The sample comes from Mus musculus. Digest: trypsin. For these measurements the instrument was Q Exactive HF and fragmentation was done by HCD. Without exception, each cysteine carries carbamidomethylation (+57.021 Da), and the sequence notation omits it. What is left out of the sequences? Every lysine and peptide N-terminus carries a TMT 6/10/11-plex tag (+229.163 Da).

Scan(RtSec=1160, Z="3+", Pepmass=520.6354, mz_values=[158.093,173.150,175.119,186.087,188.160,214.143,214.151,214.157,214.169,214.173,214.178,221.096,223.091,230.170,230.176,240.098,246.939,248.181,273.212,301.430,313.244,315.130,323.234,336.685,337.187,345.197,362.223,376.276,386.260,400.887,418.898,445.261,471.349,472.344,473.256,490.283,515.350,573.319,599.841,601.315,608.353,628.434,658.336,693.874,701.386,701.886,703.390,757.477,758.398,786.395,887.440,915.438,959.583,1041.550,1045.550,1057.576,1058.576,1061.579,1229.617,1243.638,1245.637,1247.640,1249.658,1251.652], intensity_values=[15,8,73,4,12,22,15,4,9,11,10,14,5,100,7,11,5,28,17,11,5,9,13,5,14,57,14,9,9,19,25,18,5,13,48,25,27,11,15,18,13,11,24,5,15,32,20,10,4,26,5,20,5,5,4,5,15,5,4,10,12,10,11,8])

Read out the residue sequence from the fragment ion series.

Neutral precursor mass: 1558.884 Da, from m/z 520.6354 at charge 3+.

Take a proton (1.007) as the start and read the b series from the N-terminus:
b1 345.197: +344.190 = D with the terminal +229.16
b2 473.256: +128.059 = Q
b3 601.315: +128.059 = Q
b4 658.336: +57.021 = G
b5 786.395: +128.059 = Q
b6 915.438: +129.043 = E
Beyond the last b ion, up to the whole peptide (MH+, less water): 626.44 = a gap, left open

These steps get as far as DQQGQE<gap 626.44>, leaving the gaps open.

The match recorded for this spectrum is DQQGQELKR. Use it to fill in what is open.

- LK(tmt)R: calculated 626.443, observed 626.44
Its calculated mass is 1558.883 Da, and the precursor gives 1558.884.

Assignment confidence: 0.99
Assignments: 175.119 y1, 323.234 y3^2, 959.583 y6, 608.353 y8^2, 345.197 b1, 473.256 b2, 601.315 b3, 658.336 b4, 786.395 b5, 915.438 b6, 158.093 y1-17, 515.350 y2-17, 628.434 y3-17, 757.477 y4-17, 599.841 y8-17^2, 445.261 a2, 573.319 a3, 758.398 a5, 887.440 a6, 315.130 internal GQE, 230.170 intact tag